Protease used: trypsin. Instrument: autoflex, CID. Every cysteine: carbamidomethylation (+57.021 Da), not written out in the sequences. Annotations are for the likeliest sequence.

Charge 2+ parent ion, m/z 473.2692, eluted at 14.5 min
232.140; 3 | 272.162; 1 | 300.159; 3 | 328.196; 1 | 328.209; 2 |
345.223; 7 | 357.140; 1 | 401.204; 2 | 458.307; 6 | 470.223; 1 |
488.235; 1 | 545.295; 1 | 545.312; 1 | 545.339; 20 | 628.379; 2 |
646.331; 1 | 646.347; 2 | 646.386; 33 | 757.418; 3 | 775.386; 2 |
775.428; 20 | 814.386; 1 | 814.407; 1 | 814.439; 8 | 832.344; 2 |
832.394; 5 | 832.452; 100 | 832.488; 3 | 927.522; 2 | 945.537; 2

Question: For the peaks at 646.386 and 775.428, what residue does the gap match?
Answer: Peak-to-peak difference 129.042; matches glutamate (E), residue mass 129.043.

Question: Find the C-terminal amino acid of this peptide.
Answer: Arginine (R)

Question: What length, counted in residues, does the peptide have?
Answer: 9 residues long.

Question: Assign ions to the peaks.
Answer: y(2) +GR = 232.140 | y(3) +L = 345.223 | y(4) +I = 458.307 | y(5) +S = 545.339 | y(6) +T = 646.386 | y(7) +E = 775.428 | y(8) +G = 832.452 | b(4) = 401.204 | b(5) +S = 488.235 | y(3)-NH3 = 328.196 | y(6)-H2O = 628.379 | y(7)-H2O = 757.418 | y(8)-H2O = 814.439 | b(5)-H2O = 470.223 | a(3) = 272.162 | parent = 945.537

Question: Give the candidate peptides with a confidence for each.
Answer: IGETSILGR, 99%

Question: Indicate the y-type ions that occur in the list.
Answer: y2, y3, y4, y5, y6, y7 and y8.

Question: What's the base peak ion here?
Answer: The ion y(8) accounts for m/z 832.452: the last 8 residues (GETSILGR), charge 1+.

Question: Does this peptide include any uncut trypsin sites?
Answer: Missed cleavages: none.

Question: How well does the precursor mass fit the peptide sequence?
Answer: The computed m/z is 473.2718; the error is therefore -5.5 ppm.